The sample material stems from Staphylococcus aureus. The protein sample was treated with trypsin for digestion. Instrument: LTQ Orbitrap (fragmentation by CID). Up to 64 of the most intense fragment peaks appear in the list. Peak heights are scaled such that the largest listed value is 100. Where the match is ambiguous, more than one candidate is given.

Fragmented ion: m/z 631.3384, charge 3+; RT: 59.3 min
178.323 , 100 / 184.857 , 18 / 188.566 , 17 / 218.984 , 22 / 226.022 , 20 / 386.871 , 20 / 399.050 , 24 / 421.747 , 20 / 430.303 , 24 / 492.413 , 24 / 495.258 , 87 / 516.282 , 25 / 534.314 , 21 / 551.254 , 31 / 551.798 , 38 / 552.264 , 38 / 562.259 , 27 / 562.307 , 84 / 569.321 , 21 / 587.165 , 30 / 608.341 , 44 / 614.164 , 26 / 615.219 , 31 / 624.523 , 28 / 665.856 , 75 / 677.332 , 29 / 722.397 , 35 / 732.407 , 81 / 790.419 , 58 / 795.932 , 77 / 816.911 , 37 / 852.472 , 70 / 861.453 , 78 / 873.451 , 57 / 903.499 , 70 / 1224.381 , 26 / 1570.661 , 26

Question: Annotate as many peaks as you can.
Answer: y4 430.303, y7 +GNM 732.407, y8 +E 861.453, y9++ +Q 495.258, y10++ +I 551.798, y11++ +L 608.341, y12++ +D 665.856, y13++ +L 722.397, y14++ +F 795.932, y15++ +L 852.472, b5 562.307, b6 +D 677.332, b7 +L 790.419, b8 +I 903.499, a5 534.314

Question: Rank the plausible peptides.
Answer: GMLFLDLIQEGNMGLIK
Conf.: 0.99

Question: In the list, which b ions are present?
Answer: b5, b6, b7 and b8.

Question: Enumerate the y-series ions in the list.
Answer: y4, y7, y8, y9, y10, y11, y12, y13, y14 and y15.